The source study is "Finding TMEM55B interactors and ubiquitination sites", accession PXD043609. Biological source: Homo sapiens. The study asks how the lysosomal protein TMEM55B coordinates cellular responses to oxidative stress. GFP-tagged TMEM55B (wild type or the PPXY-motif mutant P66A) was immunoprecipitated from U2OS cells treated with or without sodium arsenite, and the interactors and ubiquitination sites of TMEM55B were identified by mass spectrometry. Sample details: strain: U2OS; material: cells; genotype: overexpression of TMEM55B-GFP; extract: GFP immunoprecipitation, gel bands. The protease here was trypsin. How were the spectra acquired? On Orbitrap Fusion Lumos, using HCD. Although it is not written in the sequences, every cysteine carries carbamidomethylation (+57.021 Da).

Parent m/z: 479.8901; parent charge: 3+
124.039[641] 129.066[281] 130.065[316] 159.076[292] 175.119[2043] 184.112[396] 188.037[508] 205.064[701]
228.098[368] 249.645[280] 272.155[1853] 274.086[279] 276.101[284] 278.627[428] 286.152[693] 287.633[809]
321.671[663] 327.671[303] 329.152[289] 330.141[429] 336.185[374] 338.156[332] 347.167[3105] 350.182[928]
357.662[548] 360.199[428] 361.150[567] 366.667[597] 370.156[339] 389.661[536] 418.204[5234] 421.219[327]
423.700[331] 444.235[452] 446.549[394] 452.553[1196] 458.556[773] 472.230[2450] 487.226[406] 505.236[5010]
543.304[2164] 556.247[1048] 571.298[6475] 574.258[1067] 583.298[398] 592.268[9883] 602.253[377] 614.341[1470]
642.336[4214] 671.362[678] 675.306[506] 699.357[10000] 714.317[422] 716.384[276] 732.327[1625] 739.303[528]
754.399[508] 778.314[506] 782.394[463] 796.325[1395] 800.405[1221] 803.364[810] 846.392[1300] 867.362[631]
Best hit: ERISDMCKENR 75%
Fragment assignments: {"175.119": "y1", "286.152": "b2", "357.662": "b6-H2O 2+", "366.667": "b6 2+", "418.204": "y3", "714.317": "b6-H2O", "732.327": "b6"}